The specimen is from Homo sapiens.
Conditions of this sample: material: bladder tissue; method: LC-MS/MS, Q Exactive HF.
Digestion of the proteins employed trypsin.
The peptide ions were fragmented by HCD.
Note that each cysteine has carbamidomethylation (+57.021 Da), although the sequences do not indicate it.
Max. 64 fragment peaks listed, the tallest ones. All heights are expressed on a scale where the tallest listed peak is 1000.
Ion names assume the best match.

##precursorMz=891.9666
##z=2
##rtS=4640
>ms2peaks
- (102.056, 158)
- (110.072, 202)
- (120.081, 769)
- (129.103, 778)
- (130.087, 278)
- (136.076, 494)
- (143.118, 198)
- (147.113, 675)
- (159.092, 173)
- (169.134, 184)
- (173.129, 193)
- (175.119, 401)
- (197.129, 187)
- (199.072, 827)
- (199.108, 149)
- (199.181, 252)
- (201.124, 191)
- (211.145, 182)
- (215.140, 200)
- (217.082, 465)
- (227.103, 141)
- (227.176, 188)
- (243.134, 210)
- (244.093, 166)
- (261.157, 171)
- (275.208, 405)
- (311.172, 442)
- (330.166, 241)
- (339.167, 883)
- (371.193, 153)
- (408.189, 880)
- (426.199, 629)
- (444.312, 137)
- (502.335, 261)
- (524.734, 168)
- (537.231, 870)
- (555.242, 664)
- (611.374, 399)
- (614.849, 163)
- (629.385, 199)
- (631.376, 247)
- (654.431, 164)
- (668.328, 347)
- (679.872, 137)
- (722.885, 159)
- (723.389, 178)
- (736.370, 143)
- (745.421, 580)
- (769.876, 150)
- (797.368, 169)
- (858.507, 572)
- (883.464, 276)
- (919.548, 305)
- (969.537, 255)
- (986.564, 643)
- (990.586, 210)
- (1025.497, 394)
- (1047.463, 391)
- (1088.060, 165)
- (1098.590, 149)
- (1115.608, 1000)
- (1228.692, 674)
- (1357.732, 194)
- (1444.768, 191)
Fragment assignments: 147.113 -> y1, 275.208 -> y2, 502.335 -> y4, 631.376 -> y5, 745.421 -> y6, 858.507 -> y7, 986.564 -> y8, 1115.608 -> y9, 1228.692 -> y10, 614.849 -> y10^2, 1357.732 -> y11, 1444.768 -> y12, 722.885 -> y12^2, 339.167 -> b3, 426.199 -> b4, 555.242 -> b5, 668.328 -> b6, 797.368 -> b7, 129.103 -> y1-H2O, 130.087 -> y1-NH3, 969.537 -> y8-NH3, 1098.590 -> y9-NH3, 408.189 -> b4-H2O, 537.231 -> b5-H2O, 311.172 -> a3, 173.129 -> int. LS-CO, 199.072 -> int. SE-H2O, 201.124 -> int. LS, 215.140 -> int. EL-CO, 217.082 -> int. SE, 243.134 -> int. EL, 244.093 -> int. NE, 330.166 -> int. LSE, 371.193 -> int. LEQ, 102.056 -> immonium E, 723.389 -> y12^2 isotope
Proposed peptides:
1) [Gln->pyro-Glu]-QNLSELEQLNENLKK (prob. 0.99)
Theoretical neutral mass: 1781.9159 Da
Intensity explained: 69%
Protein: Thyroid receptor-interacting protein 11 (TRIP11, Q15643)
Position in protein: 656-670
Species: Homo sapiens
Residues the ladder does not order: Q1-L3, N12-L13